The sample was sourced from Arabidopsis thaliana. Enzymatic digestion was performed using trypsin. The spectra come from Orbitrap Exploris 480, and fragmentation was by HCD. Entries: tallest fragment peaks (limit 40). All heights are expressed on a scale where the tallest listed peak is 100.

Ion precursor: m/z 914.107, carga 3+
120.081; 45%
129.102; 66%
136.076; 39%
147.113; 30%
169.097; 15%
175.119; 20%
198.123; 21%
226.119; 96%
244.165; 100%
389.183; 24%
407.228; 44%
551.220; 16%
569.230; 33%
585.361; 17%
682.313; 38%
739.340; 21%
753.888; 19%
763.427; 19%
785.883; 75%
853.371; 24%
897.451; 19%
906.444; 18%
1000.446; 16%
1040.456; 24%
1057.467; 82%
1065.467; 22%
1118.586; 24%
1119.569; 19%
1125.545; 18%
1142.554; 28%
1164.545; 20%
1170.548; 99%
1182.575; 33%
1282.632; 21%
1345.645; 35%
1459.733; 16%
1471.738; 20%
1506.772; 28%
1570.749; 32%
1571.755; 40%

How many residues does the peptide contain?
27 residues in total.

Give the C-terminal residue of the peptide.
Lysine (K)

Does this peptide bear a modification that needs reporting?
Yes. Present: oxidation on M19.

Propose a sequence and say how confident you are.
GTHDSAIGNFGIPQYGGSM[Oxidation]AGTVVYPK
Match probability: 99%
Other possibilities: none

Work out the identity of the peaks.
147.113 → y1 +K
244.165 → y2 +P
407.228 → y3 +Y
763.427 → y7
1125.545 → y11
1182.575 → y12 +G
1345.645 → y13 +Y
1570.749 → y15 +PQ
785.883 → y15++
569.230 → b6
682.313 → b7 +I
739.340 → b8 +G
853.371 → b9 +N
1000.446 → b10 +F
1057.467 → b11 +G
1170.548 → b12 +I
129.102 → y1-H2O
1118.586 → y12-CH4SO
551.220 → b6-H2O
1142.554 → a12
198.123 → int(PQ-CO)
226.119 → int(PQ)
389.183 → int(PQY)
120.081 → imm F
136.076 → imm Y
1571.755 → y15 M+1

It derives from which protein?
Vacuolar-sorting receptor 3 (VSR3, O80977), residues 43 to 69 (not unique: other genes encoding it, 6).

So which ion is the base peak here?
That's y2 at m/z 244.165, in other words the last 2 residues (PK), charge 1+.

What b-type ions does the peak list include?
b6, b7, b8, b9, b10, b11 and b12.

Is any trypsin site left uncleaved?
No.